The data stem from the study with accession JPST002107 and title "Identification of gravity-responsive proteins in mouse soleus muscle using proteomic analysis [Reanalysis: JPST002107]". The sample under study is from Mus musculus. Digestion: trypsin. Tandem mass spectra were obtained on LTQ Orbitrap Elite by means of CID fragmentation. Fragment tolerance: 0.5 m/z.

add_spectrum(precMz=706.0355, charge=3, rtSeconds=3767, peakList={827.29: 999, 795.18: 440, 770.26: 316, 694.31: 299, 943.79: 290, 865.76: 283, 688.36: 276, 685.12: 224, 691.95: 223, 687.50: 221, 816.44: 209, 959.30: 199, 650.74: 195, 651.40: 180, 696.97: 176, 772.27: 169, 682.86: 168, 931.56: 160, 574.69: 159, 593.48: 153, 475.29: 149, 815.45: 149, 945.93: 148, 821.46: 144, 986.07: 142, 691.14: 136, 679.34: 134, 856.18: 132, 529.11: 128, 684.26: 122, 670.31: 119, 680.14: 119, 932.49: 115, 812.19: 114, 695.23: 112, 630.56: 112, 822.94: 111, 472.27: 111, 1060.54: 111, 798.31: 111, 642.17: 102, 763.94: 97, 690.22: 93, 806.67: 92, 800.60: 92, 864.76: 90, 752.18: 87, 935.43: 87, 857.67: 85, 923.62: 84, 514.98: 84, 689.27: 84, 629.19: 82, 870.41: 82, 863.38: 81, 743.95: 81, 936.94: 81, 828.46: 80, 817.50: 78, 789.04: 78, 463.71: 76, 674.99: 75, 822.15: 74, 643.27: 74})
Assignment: AAEDRSK(cam)QLEDELVSLQK [tentative, 50%]; else (cam)-AAEDRSKQLEDELVSLQK [speculative, 30%]; else none of these [speculative, 20%]
Same sequence; the site is what is uncertain.
Observed mass: 2115.085 Da
Annotation for the first candidate: b8 2+ 472.27, y4 475.29, b9 2+ 529.11, b10 2+ 593.48, y6 687.50, y12 2+ 743.95, b7 815.45, y7 816.44, y7 M+1 817.50, b14 2+ 821.46, y14 2+ 865.76, y8 931.56, y8 M+1 932.49, y9 1060.54